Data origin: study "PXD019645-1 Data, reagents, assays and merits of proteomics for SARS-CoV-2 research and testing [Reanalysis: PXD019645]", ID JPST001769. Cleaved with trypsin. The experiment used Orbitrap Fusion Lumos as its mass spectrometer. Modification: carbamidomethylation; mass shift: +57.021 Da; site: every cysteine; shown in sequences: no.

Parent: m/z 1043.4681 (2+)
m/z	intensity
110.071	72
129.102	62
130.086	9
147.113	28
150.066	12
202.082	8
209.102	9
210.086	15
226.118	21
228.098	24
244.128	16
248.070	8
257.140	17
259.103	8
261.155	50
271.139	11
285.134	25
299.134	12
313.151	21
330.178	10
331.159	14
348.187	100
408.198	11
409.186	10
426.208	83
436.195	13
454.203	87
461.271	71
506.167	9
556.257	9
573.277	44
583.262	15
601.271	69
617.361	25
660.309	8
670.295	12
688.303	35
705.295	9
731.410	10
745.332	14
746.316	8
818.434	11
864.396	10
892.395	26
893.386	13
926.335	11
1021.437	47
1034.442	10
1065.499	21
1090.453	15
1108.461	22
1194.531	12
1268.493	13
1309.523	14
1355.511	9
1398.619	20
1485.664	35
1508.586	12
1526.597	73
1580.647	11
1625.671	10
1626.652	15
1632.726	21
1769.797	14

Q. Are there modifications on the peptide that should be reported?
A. Modifications to report: none.

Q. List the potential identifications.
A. GSTAHFSGFESCSNGVISNK
Estimated confidence: 99%

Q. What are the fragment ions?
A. immonium H at 110.071, y1-H2O at 129.102, y1-NH3 at 130.086, y1 at 147.113, int(SN) at 202.082, int(AH) at 209.102, b3-H2O at 228.098, y2-NH3 at 244.128, int(SC) at 248.070, int(HF-CO) at 257.140, int(SNG) at 259.103, y2 at 261.155, int(NGV) at 271.139, int(HF) at 285.134, b4-H2O at 299.134, y3-H2O at 330.178, y3-NH3 at 331.159, y3 at 348.187, a5 at 426.208, b5-H2O at 436.195, b5 at 454.203, y4 at 461.271, a6 at 573.277, b6-H2O at 583.262, b6 at 601.271, y6 at 617.361, a7 at 660.309, b7-H2O at 670.295, b7 at 688.303, y7 at 731.410, b8 at 745.332, y8 at 818.434, a9 at 864.396, b9 at 892.395, b10 at 1021.437, y10 at 1065.499, b11-H2O at 1090.453, b11 at 1108.461, y11 at 1194.531, b12 at 1268.493, y13 at 1398.619, y14 at 1485.664, b15-H2O at 1508.586, b15 at 1526.597, b16 at 1625.671, y15 at 1632.726, y16 at 1769.797

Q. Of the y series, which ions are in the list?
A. y1, y2, y3, y4, y6, y7, y8, y10, y11, y13, y14, y15 and y16.

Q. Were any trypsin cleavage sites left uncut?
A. No missed sites.

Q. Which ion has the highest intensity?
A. The identity of the m/z 348.187 peak is y3: the last 3 residues (SNK), charge 1+.

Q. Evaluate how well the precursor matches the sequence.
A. Compared with the calculated m/z (1043.4684), the error amounts to -0.2 ppm.